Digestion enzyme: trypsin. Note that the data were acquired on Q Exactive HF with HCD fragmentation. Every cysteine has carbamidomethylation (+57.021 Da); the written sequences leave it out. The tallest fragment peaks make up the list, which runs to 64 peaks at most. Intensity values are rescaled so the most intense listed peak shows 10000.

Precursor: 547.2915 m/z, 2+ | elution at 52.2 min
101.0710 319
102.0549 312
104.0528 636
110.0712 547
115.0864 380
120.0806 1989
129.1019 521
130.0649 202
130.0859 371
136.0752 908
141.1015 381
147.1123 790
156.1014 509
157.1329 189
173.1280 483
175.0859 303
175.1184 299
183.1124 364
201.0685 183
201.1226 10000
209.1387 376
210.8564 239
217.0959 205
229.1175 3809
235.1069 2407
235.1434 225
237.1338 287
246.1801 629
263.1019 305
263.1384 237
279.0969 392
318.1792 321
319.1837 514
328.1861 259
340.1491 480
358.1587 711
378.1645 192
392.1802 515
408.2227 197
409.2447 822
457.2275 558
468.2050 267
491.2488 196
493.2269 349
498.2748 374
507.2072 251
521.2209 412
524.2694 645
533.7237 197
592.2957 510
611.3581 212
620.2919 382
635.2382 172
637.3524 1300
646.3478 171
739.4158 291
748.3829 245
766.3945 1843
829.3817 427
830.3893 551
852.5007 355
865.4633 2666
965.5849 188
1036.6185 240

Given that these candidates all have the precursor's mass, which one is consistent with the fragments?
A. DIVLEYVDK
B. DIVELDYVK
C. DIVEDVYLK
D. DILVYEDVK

Chosen: B (DIVELDYVK). How many b and y ions does each candidate match? 6 for A, 11 for B, 8 for C and 4 for D.

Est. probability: 0.99
Fragment annotation: y1 +K (147.1123), y2 +V (246.1801), y3 +Y (409.2447), y4 +D (524.2694), y5 +L (637.3524), y5++ (319.1837), y6 +E (766.3945), y7 +V (865.4633), b2 +DI (229.1175), b3 +V (328.1861), b4 +E (457.2275), y1-H2O (129.1019), y1-NH3 (130.0859), y6-H2O (748.3829), b7-H2O (830.3893), a2 (201.1226), internal YV-CO (235.1434), internal YV (263.1384), internal DY (279.0969), internal ELD-H2O (340.1491), internal ELD (358.1587), internal DYV (378.1645), internal LDY (392.1802), internal LDYV (491.2488), internal ELDY (521.2209), imm(E) (102.0549), imm(Y) (136.0752)